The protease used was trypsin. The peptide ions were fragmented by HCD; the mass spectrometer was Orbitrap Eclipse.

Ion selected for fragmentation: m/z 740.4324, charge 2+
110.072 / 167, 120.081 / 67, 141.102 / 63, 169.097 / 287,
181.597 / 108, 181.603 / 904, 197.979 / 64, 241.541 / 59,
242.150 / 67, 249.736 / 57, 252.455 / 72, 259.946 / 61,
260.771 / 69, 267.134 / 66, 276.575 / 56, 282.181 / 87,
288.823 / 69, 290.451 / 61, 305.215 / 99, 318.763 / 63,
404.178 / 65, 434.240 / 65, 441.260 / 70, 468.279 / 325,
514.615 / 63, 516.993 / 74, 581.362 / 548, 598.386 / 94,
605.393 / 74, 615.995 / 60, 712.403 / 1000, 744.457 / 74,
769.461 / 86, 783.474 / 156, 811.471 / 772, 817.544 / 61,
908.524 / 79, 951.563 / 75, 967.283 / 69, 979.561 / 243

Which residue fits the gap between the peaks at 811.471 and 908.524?
It works out to 97.053, which fits proline (P) (residue mass 97.053).

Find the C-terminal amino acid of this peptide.
That is leucine or isoleucine (L/I).

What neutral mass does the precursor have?
It comes to 1478.850 Da, via (m/z − 1.00728) × 2.

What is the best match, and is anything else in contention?
1. [TMTpro]-YLMVPALQGAL: 99%

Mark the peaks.
141.10 = int(PA-CO) | 169.10 = int(PA) | 242.15 = y3-H2O | 282.18 = int(PAL) | 305.22 = whole tag | 468.28 = b1 | 581.36 = b2 | 712.40 = b3 | 783.47 = a4 | 811.47 = b4 | 908.52 = b5 | 951.56 = a6 | 979.56 = b6

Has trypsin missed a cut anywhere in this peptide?
Zero.